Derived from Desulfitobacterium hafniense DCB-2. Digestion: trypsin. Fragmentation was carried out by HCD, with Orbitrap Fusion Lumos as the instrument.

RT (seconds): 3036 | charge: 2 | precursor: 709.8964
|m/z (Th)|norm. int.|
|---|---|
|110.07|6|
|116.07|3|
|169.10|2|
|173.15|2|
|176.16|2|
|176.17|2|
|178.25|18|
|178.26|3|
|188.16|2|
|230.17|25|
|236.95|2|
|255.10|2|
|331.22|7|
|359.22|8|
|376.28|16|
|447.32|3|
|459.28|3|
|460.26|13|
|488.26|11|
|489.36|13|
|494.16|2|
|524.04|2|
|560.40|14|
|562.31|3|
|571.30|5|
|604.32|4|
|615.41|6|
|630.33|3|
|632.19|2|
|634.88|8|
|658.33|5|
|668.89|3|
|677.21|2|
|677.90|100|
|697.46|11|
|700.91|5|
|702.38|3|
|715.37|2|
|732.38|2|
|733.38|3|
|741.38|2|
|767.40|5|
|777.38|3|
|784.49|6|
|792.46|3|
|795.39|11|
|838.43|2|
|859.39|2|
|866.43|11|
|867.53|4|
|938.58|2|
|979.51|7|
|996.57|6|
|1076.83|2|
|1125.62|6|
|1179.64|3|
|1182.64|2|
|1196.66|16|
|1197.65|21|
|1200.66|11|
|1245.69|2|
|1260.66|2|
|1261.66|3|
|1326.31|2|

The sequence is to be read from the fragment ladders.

The neutral mass of the precursor (m/z 709.8964, 2+) is 1417.778 Da.

The y ladder begins at 19.018 (water plus a proton) and is read from the C-terminus:
y1 376.28: +357.26 = K(+229.16)
y2 489.36: +113.08 = L/I
y3 560.40: +71.04 = A
y4 697.46: +137.06 = H
y5 784.49: +87.03 = S
Last y ion to whole peptide (MH+): 634.30 = an unread stretch

b series, reading in from the N-terminus, initial value a proton (1.007):
b1 359.22: +358.21 = E with the terminal +229.16
b2 488.26: +129.04 = E
b? 859.39: +371.13 = an unread stretch
Interval from the last b ion to the full peptide (MH+ less H2O): 541.38 = an unread stretch

Given the precursor mass, the b ion at 488.26 and the y ion at 784.49 break bonds that are 147.04 apart: M(+15.99)

The peptide comes out as [TMT6plex]-EEM[Oxidation]SHALK[TMT6plex], calculated mass 1417.764 Da. The mass differences alone cannot distinguish L from I.

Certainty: 0.99
Peak assignments:
| m/z | ion |
|---|---|
| 110.07 | imm. H |
| 230.17 | tag ion |
| 331.22 | a1 |
| 359.22 | b1 |
| 376.28 | y1 |
| 460.26 | a2 |
| 488.26 | b2 |
| 489.36 | y2 |
| 560.40 | y3 |
| 571.30 | b3-CH4SO |
| 658.33 | b4-CH4SO |
| 677.90 | precursor-CH4SO^2 |
| 697.46 | y4 |
| 784.49 | y5 |
| 795.39 | b5-CH4SO |
| 859.39 | b5 |
| 866.43 | b6-CH4SO |
| 867.53 | y6-CH4SO |
| 979.51 | b7-CH4SO |
| 996.57 | y7-CH4SO |